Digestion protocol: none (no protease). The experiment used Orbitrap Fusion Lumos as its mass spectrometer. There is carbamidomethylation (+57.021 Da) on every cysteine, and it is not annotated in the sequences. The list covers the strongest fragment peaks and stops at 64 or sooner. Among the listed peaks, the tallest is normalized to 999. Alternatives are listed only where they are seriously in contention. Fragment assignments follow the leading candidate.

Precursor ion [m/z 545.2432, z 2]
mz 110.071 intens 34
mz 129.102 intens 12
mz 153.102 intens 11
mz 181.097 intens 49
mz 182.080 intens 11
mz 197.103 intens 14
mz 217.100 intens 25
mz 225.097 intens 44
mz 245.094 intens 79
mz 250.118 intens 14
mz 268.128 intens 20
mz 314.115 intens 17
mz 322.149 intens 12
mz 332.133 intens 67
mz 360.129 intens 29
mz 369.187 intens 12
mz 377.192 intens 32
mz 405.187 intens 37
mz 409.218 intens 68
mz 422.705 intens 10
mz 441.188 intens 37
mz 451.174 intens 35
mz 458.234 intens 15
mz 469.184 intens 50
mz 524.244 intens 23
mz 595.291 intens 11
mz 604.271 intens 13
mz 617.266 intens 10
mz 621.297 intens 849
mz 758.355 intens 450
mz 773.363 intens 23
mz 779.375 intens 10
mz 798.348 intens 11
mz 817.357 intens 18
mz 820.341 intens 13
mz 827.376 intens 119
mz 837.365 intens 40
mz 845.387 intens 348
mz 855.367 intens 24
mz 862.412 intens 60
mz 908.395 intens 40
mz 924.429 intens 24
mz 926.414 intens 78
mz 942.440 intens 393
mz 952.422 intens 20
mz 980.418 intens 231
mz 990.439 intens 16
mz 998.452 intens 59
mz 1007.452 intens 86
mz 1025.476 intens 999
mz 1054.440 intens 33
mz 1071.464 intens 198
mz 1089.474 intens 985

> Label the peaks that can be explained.
mz,ion
110.07,immonium H
181.10,b2-CH4SO
182.08,y1
197.10,internal SH-CO
217.10,a2
225.10,internal SH
245.09,b2
268.13,b3-CH4SO
314.12,b3-H2O
322.15,internal PSH
369.19,internal PDR
405.19,b4-CH4SO
409.22,y3
441.19,a4
451.17,b4-H2O
469.18,b4
524.24,y4
604.27,y5-NH3
617.27,b6-CH4SO
621.30,y5
758.36,y6
773.36,b7-CH4SO
820.34,b7-NH3
827.38,y7-H2O
837.37,b7
845.39,y7
908.40,b8
924.43,y8-H2O
942.44,y8
1089.47,precursor

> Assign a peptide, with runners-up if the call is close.
M[+15.9949]PSHPDRAY
Probability: 99%

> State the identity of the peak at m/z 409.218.
m/z 409.218, ion y3, the last 3 residues (RAY), charge 1+.

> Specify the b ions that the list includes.
b2, b4, b7 and b8.

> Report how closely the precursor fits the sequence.
Using the theoretical m/z of 545.2427, one obtains an error of +0.8 ppm.